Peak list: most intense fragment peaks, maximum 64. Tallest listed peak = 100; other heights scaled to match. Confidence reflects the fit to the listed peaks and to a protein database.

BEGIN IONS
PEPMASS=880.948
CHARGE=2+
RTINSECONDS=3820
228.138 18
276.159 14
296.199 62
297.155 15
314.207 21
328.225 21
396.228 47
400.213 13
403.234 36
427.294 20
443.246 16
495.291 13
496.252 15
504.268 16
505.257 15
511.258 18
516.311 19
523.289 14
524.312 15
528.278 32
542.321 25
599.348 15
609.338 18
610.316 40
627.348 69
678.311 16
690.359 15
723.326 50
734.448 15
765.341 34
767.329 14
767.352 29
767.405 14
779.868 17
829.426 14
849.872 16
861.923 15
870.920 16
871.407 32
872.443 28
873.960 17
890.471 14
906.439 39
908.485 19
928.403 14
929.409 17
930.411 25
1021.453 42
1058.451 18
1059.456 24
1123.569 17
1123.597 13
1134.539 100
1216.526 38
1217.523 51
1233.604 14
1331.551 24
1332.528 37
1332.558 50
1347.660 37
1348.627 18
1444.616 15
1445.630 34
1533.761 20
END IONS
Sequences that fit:
  NISVNVLDC(pam)DTIGQAK (99%)
Elemental formula: C73H125N21O27S; Bond coverage: 8 of 15; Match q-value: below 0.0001; Species: Homo sapiens; Neutral mass: 1759.881 Da
Fragment annotation: 1134.539 y10, 627.348 b6, 396.228 b4-H2O, 1021.453 y9, 610.316 b6-NH3, 906.439 y8, 1347.660 y12, 403.234 y4, 528.278 b5, 872.443 parent-NH3++, 1533.761 y14, 516.311 y5, 511.258 b5-NH3, 609.338 b6-H2O, 228.138 b2, 599.348 y6-H2O, 297.155 b3-H2O, 1233.604 y11

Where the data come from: Source organism: Homo sapiens. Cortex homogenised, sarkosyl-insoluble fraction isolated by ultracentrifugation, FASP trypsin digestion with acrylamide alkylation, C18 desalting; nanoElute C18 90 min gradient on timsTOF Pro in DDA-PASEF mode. The sample: material: cerebral cortex; clinical group: Alzheimer disease; extract: sarkosyl-insoluble fraction. Peptides were generated by digestion with trypsin. Which instrument? timsTOF Pro.